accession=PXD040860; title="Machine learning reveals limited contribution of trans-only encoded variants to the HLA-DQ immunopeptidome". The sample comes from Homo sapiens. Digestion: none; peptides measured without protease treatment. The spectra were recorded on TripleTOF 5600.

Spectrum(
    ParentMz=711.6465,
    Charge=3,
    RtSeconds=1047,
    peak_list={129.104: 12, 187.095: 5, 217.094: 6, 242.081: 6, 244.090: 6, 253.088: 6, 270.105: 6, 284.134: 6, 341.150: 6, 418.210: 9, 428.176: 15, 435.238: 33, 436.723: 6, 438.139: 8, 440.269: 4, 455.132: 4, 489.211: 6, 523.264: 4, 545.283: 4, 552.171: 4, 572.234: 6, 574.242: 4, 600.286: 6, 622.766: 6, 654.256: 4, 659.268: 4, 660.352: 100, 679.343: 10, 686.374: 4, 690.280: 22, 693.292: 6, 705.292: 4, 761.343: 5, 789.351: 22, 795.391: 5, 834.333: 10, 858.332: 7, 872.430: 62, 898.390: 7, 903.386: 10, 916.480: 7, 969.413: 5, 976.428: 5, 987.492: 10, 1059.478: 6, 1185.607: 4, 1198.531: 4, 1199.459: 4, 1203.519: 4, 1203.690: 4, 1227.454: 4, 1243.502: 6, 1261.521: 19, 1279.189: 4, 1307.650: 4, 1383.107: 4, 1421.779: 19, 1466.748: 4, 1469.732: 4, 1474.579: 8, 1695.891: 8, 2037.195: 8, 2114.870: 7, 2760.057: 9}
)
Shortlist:
1. DPGASFDVNDQDPDPQPRY (firm)
PTMs: none; Chemical formula: C91H129N25O35; Theoretical neutral mass: 2131.9083 Da; Precursor error: +4.4 ppm; Explained intensity: 54%; Cleavages seen: 10 of 18; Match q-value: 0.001; Order not fixed by the main ion series: D1-G3, F6-D7, D10-D12, P13-D14, P15-Q16, P17-R18
Ions assigned:
mz,ion
244.090,internal-DQ
270.105,b3
341.150,b4
418.210,y3-NH3
428.176,b5
435.238,y3
436.723,y7²⁺
545.283,y4-H2O
660.352,y5
690.280,b7
761.343,a8
789.351,b8
872.430,y7
903.386,b9
976.428,b18²⁺
1243.502,b12-H2O
1261.521,b12